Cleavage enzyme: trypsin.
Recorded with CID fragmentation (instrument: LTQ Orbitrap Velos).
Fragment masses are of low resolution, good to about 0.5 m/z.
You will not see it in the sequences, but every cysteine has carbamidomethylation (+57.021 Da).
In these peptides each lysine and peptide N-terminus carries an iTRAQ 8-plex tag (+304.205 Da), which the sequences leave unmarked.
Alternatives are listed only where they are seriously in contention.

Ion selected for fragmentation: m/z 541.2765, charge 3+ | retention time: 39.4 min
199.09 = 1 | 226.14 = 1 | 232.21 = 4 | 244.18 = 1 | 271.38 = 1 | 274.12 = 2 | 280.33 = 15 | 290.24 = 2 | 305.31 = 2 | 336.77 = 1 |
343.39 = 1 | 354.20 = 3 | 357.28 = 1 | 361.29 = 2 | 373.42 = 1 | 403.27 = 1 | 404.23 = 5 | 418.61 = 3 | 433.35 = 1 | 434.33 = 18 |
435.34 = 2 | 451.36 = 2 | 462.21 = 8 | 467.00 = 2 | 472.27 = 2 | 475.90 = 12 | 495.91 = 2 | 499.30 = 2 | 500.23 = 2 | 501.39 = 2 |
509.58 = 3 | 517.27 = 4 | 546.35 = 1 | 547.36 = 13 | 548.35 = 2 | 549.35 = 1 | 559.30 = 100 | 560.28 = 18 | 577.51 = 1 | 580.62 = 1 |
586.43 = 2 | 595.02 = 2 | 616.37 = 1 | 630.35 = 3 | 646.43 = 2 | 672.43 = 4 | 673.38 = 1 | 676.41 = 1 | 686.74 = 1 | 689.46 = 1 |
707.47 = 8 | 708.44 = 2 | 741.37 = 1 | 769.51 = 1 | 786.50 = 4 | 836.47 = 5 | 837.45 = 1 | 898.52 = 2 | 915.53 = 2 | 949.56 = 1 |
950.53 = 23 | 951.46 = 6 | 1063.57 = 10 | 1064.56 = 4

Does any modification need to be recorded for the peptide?
No.

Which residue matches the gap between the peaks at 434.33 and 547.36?
The difference is 113.03, which corresponds to leucine or isoleucine (L/I), residue mass 113.08.

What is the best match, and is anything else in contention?
ELCENLPTEGR - almost certain, 99%

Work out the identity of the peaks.
- y2, 232.21
- y3, 361.29
- y4, 462.21
- y5, 559.30
- y5^2, 280.33
- y6, 672.43
- y7, 786.50
- b1, 434.33
- b2, 547.36
- b3, 707.47
- b4, 836.47
- b5, 950.53
- b5^2, 475.90
- b6, 1063.57
- b1 M+1, 435.34
- b2 M+1, 548.35
- y5 M+1, 560.28
- y6 M+1, 673.38
- b3 M+1, 708.44
- b4 M+1, 837.45
- b5 M+1, 951.46
- b6 M+1, 1064.56

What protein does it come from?
Serine/threonine-protein phosphatase 2A 65 kDa regulatory subunit A beta isoform (Ppp2r1b, Q4QQT4, Rattus norvegicus), residues 320 to 330.

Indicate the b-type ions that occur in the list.
b1, b2, b3, b4, b5 and b6.

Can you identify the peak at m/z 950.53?
The peak at m/z 950.53 is b5: the first 5 residues (ELCEN), charge 1+.